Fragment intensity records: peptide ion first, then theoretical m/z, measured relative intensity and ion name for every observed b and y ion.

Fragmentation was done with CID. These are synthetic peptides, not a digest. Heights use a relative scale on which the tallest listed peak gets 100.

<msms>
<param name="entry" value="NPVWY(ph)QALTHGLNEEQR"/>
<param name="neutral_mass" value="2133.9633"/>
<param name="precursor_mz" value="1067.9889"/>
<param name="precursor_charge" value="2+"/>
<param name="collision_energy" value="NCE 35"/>
<masses>303.178 311.171 432.220 497.251 542.263 561.263 634.323 645.787 674.298 675.306 698.352 740.280 788.390 819.867 845.411 852.383 868.339 912.907 916.904 939.376 962.441 980.933 982.470 1010.967 1052.460 1083.518 1153.508 1196.602 1267.639 1290.567 1347.588 1395.698 1460.672 1574.715 1638.727 1703.758 1824.807 1832.800 1960.859</masses>
<heights>5 3 7 6 1 7 1 3 1 23 3 9 15 5 81 3 13 58 4 21 100 1 78 69 33 73 10 36 40 19 9 29 14 9 17 8 24 9 9</heights>
<annotation>"y2" "b3" "y3" "b4" "y9++" "y4" "y11++" "b10++" "b11++" "y5" "y12++" "b5" "y6" "y13++" "y7" "b14++" "b6" "y14++" "b15++" "b7" "y15++" "b16++" "y8" "y16++" "b8" "y9" "b9" "y10" "y11" "b10" "b11" "y12" "b12" "b13" "y13" "b14" "y14" "b15" "b16"</annotation>
</msms>

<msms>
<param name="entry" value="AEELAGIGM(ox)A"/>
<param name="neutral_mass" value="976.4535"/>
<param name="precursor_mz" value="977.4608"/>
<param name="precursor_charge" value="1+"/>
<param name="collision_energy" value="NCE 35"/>
<masses>294.112 330.130 407.196 443.214 464.217 514.251 535.254 571.272 648.339 684.356 741.378 777.381 888.413 906.424</masses>
<heights>4 1 5 1 32 3 19 17 13 100 20 8 56 1</heights>
<annotation>"y3" "b3" "y4" "b4" "y5" "b5" "y6" "b6" "y7" "b7" "b8" "y8" "b9" "y9"</annotation>
</msms>

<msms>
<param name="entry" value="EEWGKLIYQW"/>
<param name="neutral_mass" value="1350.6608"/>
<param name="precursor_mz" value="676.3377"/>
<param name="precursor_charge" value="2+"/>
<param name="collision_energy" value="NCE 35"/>
<masses>205.097 259.092 315.648 333.156 372.190 445.172 454.255 496.219 502.193 510.263 547.295 574.293 609.303 611.816 630.288 722.387 743.372 850.482 856.456 907.504 1019.520 1093.583 1147.578</masses>
<heights>16 8 24 23 8 10 2 100 3 1 34 26 14 11 9 15 9 6 82 28 32 23 51</heights>
<annotation>"y1" "b2" "b5++" "y2" "b6++" "b3" "y7++" "y3" "b4" "b8++" "y8++" "b9++" "y4" "y9++" "b5" "y5" "b6" "y6" "b7" "y7" "b8" "y8" "b9"</annotation>
</msms>

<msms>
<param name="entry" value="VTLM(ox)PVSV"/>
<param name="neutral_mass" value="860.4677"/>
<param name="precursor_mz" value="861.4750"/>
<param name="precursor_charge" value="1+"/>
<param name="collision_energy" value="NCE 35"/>
<masses>314.207 401.239 461.243 548.275 558.296 657.364 661.359 744.396 762.407</masses>
<heights>4 100 66 28 10 96 22 53 5</heights>
<annotation>"b3" "y4" "b4" "y5" "b5" "b6" "y6" "b7" "y7"</annotation>
</msms>

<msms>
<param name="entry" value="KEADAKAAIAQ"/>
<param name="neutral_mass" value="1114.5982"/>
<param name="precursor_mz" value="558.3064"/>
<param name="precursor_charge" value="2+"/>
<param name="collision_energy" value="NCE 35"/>
<masses>218.114 258.145 329.182 331.198 357.693 393.211 402.235 429.738 444.209 449.753 473.272 485.272 494.259 515.246 601.367 643.341 672.404 714.378 785.415 787.431 858.468 898.499 969.536 987.511</masses>
<heights>36 4 8 4 10 4 4 3 61 3 8 31 12 38 17 27 63 21 25 16 70 90 100 87</heights>
<annotation>"y2" "b2" "b3" "y3" "b7++" "b8++" "y4" "y9++" "b4" "b9++" "y5" "b10++" "y10++" "b5" "y6" "b6" "y7" "b7" "b8" "y8" "y9" "b9" "b10" "y10"</annotation>
</msms>

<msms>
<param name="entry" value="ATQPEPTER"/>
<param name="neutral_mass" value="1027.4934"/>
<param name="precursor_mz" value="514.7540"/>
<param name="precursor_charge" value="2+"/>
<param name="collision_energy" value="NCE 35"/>
<masses>175.119 301.151 364.682 398.203 428.712 479.235 502.262 527.246 631.305 728.357 854.389 856.416</masses>
<heights>4 10 2 1 30 2 9 3 1 100 4 2</heights>
<annotation>"y1" "b3" "y6++" "b4" "y7++" "y8++" "y4" "b5" "y5" "y6" "b8" "y7"</annotation>
</msms>

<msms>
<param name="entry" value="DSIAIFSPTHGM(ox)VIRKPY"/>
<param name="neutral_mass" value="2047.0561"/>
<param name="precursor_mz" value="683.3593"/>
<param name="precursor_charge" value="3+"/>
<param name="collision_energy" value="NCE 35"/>
<masses>279.134 316.150 387.187 388.245 500.271 647.340 657.853 701.369 743.374 775.482 831.425 866.964 923.506</masses>
<heights>1 5 11 2 5 3 11 15 4 100 31 35 4</heights>
<annotation>"y2" "b3" "b4" "y6++" "b5" "b6" "y11++" "y12++" "b14++" "y6" "b8" "y15++" "y16++"</annotation>
</msms>

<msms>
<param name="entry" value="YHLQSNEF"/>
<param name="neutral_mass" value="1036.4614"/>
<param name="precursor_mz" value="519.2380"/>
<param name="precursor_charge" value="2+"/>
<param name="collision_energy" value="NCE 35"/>
<masses>166.086 295.129 301.130 372.177 409.172 414.214 436.698 437.706 496.204 542.272 624.262 629.304 737.346 743.347 872.390 874.405</masses>
<heights>36 7 8 3 5 11 46 1 29 33 5 9 5 18 100 2</heights>
<annotation>"y1" "y2" "b2" "b6++" "y3" "b3" "b7++" "y7++" "y4" "b4" "y5" "b5" "y6" "b6" "b7" "y7"</annotation>
</msms>

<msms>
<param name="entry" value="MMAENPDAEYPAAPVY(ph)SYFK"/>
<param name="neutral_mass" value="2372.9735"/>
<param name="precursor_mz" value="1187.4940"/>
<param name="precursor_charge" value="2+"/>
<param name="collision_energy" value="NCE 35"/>
<masses>544.277 577.211 787.306 789.291 860.328 899.392 956.414 983.427 989.370 1020.935 1054.464 1056.453 1121.974 1125.502 1152.434 1222.554 1249.486 1320.524 1385.618 1391.561 1514.660 1585.697 1587.682 1700.724 1797.777 1830.711 1911.820</masses>
<heights>2 4 5 4 6 4 3 68 15 2 20 6 2 10 43 100 1 9 31 32 3 7 3 2 19 1 2</heights>
<annotation>"y4" "b5" "y5" "b7" "b8" "y15++" "y16++" "y7" "b9" "y17++" "y8" "y18++" "y19++" "y9" "b10" "y10" "b11" "b12" "y11" "b13" "y12" "y13" "b15" "y14" "y15" "b16" "y16"</annotation>
</msms>

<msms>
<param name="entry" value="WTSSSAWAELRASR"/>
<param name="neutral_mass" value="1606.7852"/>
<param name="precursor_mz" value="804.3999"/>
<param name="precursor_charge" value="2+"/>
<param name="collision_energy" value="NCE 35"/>
<masses>262.151 288.134 333.188 375.166 401.730 462.198 489.289 494.770 530.288 549.230 573.804 602.373 617.320 620.267 638.309 660.836 673.828 711.360 717.344 731.416 877.384 988.532 1006.427 1059.569 1119.510 1146.601 1233.633 1275.612 1320.666 1346.649 1433.681</masses>
<heights>8 7 21 4 5 5 12 15 15 18 15 100 29 16 5 59 22 45 21 36 8 33 15 15 7 8 5 19 5 15 44</heights>
<annotation>"y2" "b2" "y3" "b3" "y7++" "b4" "y4" "y8++" "y9++" "b5" "y10++" "y5" "y11++" "b6" "b11++" "y12++" "b12++" "y13++" "b13++" "y6" "b8" "y8" "b9" "y9" "b10" "y10" "y11" "b11" "y12" "b12" "b13"</annotation>
</msms>

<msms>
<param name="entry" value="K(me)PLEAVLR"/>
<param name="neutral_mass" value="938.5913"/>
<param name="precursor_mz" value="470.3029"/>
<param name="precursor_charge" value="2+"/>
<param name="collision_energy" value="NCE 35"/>
<masses>175.119 240.171 288.203 350.721 353.255 387.271 399.248 458.309 482.297 553.334 587.351 652.403 700.435 765.487 797.488</masses>
<heights>12 7 2 3 1 3 16 18 5 2 20 12 23 20 100</heights>
<annotation>"y1" "b2" "y2" "y6++" "b3" "y3" "y7++" "y4" "b4" "b5" "y5" "b6" "y6" "b7" "y7"</annotation>
</msms>

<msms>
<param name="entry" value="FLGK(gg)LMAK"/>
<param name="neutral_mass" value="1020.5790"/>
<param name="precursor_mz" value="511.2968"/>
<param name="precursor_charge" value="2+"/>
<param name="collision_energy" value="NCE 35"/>
<masses>147.113 218.150 261.160 318.181 349.190 352.710 381.221 402.725 437.763 438.244 462.274 560.319 673.403 704.412 761.434 804.444 874.518 875.481</masses>
<heights>2 5 18 2 8 1 11 3 9 5 16 9 8 8 100 9 8 15</heights>
<annotation>"y1" "y2" "b2" "b3" "y3" "y5++" "y6++" "b6++" "y7++" "b7++" "y4" "b4" "b5" "y5" "y6" "b6" "y7" "b7"</annotation>
</msms>

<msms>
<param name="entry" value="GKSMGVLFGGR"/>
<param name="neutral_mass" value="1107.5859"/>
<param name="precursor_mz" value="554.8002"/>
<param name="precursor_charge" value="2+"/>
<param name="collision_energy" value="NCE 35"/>
<masses>175.119 186.124 232.140 273.156 289.162 404.196 436.230 439.234 461.218 462.242 526.289 549.314 560.286 648.383 673.370 705.404 820.439 836.445 877.460 923.477 934.482</masses>
<heights>1 21 1 5 13 12 32 4 3 2 7 45 5 15 15 63 11 41 2 100 1</heights>
<annotation>"y1" "b2" "y2" "b3" "y3" "b4" "y4" "b9++" "b5" "y9++" "y10++" "y5" "b6" "y6" "b7" "y7" "b8" "y8" "b9" "y9" "b10"</annotation>
</msms>

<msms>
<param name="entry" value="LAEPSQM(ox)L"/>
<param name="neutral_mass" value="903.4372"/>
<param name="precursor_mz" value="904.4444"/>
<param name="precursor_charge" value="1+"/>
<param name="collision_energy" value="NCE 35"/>
<masses>279.137 407.196 494.228 591.281 626.314 720.323 773.350</masses>
<heights>1 2 3 100 9 12 15</heights>
<annotation>"y2" "y3" "y4" "y5" "b6" "y6" "b7"</annotation>
</msms>